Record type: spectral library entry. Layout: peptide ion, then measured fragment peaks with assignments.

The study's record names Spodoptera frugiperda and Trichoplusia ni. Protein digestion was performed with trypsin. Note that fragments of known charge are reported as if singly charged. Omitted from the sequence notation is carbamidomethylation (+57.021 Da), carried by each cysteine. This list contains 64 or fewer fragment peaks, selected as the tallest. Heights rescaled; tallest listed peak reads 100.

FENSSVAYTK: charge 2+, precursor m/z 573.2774
120.081, 95 <F immonium>
126.130, 3
128.788, 3
144.693, 3
147.113, 5 <y1+>
147.424, 4
149.230, 3
169.173, 3
183.125, 3
186.091, 4
244.167, 13
248.160, 18 <y2+>
249.124, 84 <a2+>
277.119, 38 <b2+>
388.917, 4
411.224, 17 <y3+>
482.260, 26 <y4+>
524.822, 4
555.317, 14
581.330, 5 <y5+>
668.361, 17 <y6+>
755.396, 23 <y7+>
756.412, 5
852.422, 6
853.412, 5
869.437, 100 <y8+>
980.458, 6 <y9-H2O+>
981.468, 16
998.481, 34 <y9+>
Conf.: 0.99